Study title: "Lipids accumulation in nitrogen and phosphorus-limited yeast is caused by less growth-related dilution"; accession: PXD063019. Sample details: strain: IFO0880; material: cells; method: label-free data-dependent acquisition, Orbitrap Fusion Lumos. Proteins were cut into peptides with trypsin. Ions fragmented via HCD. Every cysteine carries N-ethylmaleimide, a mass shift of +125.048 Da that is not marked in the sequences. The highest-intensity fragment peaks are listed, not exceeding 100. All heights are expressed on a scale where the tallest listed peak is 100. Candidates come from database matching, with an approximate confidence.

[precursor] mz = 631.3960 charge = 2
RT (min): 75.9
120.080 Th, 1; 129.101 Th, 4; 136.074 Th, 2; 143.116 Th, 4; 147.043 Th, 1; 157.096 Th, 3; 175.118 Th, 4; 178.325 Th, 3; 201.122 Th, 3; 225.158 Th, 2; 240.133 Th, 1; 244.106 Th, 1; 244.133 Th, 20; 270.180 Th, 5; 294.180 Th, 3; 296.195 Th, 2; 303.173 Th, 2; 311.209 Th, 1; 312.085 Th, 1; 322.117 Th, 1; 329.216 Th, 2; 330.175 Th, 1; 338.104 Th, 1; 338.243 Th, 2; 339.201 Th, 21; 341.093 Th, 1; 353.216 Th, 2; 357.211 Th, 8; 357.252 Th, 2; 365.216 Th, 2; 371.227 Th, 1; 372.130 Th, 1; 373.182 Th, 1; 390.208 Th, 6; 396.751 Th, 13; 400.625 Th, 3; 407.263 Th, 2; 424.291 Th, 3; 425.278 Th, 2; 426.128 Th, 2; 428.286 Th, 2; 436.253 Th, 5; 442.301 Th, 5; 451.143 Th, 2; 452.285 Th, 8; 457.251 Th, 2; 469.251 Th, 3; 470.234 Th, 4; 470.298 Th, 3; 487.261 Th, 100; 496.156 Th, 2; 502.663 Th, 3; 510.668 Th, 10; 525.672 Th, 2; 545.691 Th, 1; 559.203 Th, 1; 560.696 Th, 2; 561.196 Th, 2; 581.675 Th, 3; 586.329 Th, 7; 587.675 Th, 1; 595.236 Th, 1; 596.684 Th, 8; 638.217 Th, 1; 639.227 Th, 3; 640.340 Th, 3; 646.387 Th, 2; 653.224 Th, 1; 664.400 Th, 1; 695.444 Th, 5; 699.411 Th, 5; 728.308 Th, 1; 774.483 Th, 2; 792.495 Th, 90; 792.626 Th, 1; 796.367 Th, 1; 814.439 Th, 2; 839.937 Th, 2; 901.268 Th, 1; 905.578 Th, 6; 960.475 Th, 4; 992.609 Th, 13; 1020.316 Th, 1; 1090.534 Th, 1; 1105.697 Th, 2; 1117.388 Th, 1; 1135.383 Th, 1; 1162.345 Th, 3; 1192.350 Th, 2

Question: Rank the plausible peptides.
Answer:
1. GVLSLPPAVAPIK: 99%

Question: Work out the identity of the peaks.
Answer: 792.495 is y8; 339.201 is b4-H2O; 992.609 is y10; 396.751 is y8²⁺; 452.285 is b5-H2O; 357.211 is b4; 905.578 is y9; 695.444 is y7; 442.301 is a5; 270.180 is b3; 436.253 is PPAVA internal; 129.101 is a2; 470.298 is b5; 157.096 is b2; 428.286 is y4; 1105.697 is y11; 329.216 is a4; 357.252 is y3; 365.216 is PPAV internal; 646.387 is b7-H2O; 664.400 is b7